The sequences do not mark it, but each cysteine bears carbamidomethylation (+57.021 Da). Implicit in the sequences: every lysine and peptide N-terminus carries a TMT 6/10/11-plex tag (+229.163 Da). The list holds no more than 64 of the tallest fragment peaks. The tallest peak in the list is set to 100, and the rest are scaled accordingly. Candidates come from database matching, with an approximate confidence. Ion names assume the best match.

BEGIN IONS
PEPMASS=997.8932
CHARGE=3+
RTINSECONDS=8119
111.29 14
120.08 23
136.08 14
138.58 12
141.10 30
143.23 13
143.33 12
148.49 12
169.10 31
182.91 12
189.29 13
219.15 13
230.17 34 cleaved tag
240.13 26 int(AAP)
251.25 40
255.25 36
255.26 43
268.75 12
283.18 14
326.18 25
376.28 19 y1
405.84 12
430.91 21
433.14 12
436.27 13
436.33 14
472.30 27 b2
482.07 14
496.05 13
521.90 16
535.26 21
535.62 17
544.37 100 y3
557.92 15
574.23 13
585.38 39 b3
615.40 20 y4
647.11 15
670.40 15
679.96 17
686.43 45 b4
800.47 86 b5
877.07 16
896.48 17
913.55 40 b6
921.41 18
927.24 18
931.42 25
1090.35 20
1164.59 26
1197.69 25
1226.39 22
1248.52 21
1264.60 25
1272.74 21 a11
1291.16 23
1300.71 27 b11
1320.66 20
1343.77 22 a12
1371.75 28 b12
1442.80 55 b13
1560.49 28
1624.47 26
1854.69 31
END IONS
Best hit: ELITNISSGVGAAPAGGAPAAAAEAAPAK
How sure: good, 90%
Molecular formula: C125[13C]8H221N33[15N]2O42 | Error: +4.5 ppm | Explained intensity: 38% | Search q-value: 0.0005 | Source protein: Large ribosomal subunit protein P1 (MGAL_10B003333, A0A8B6BTE6) | Protein positions: 58-86 | Taxon: Mytilus galloprovincialis | Measured neutral mass: 2990.658 Da | Stretches of unproven order: E1-L2, S7-G11, P14-A25, P27-A28

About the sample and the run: Species: Mytilus galloprovincialis. Recorded for this sample: run type: fraction series; material: hemocytes; tmt mix: 5 control and 5 Vibrio splendidus infected pools; fraction: high pH fraction 6. Proteolytic enzyme: trypsin. Note that the instrument was LTQ Orbitrap Elite.